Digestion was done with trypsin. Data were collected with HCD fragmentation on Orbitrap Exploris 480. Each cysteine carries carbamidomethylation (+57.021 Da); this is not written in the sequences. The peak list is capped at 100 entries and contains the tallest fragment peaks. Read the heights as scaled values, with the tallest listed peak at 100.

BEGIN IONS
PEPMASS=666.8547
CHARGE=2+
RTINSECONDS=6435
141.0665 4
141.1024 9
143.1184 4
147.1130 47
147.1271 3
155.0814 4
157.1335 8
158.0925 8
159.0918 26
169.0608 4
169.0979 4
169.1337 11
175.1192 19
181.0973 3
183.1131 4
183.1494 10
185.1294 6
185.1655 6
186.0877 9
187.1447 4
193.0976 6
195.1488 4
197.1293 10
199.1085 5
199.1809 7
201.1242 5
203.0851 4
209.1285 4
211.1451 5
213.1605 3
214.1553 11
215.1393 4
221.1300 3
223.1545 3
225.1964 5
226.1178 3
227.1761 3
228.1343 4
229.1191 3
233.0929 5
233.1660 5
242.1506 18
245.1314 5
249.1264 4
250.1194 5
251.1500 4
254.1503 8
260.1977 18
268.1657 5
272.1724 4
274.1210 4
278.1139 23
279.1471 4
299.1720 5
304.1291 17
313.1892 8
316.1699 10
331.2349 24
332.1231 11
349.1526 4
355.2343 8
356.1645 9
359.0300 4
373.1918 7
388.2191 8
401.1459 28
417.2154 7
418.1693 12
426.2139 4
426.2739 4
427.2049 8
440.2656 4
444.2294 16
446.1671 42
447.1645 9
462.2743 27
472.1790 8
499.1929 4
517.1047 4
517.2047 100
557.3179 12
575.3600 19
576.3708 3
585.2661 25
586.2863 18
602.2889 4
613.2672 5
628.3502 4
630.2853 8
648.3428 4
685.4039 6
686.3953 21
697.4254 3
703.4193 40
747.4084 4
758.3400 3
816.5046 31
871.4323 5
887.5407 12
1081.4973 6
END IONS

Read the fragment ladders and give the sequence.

From precursor m/z 666.8547 and charge 2+, the neutral mass comes to 1331.695 Da.

y ladder, read from the C-terminal end, beginning with water plus a proton (19.018):
y1 147.1130: +128.0952 = K
y2 260.1977: +113.0847 = L/I
y3 331.2349: +71.0372 = A
y4 462.2743: +131.0394 = M
y5 575.3600: +113.0857 = L/I
y6 703.4193: +128.0593 = Q
y7 816.5046: +113.0853 = L/I
y8 887.5407: +71.0361 = A
The gap from the last y ion to the whole peptide (MH+) is 445.16, which corresponds to a gap, not read here

Reading the b ions from the N-terminus, with a proton (1.007) as the start:
b 169.0608: +168.0535 = a gap, not read here
b 332.1231: +163.0623 = Y
b 446.1671: +114.0440 = N
b 517.2047: +71.0376 = A
b 630.2853: +113.0806 = L/I
b 758.3400: +128.0547 = Q
b 871.4323: +113.0923 = L/I

The steps fix {168.0535}YNALQLMALK, where a mass stands for residues that they leave open. L is written for L/I.

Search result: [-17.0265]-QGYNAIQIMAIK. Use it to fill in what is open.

The gap of 168.0535 is [-17.0265]-QG, calculated 168.053.
The whole peptide comes to 1331.691 Da, against 1331.695 measured.

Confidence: high
Assigned peaks:
b5: 517.2047
y1: 147.1130
b4: 446.1671
y6: 703.4193
y7: 816.5046
y4: 462.2743
y3: 331.2349
internal-YN: 278.1139
y6-17: 686.3953
y5: 575.3600
internal-IQ: 242.1506
y2: 260.1977
a3: 304.1291
internal-QIMA: 444.2294
y8: 887.5407
a4: 418.1693
internal-IQ-28: 214.1553
b3: 332.1231
internal-IMA: 316.1699
internal-NA: 186.0877
internal-IQI: 355.2343
internal-AI-28: 157.1335
internal-AIQ: 313.1892
b6: 630.2853
internal-NA-28: 158.0925
internal-QIM: 373.1918
internal-AI: 185.1294
internal-YN-28: 250.1194
internal-IM: 245.1314
b6-17: 613.2672
internal-NAI: 299.1720
b8: 871.4323
internal-YNA: 349.1526
internal-AIQI: 426.2739
internal-MA: 203.0851
b5-18: 499.1929
a2: 141.0665
b2: 169.0608
b7: 758.3400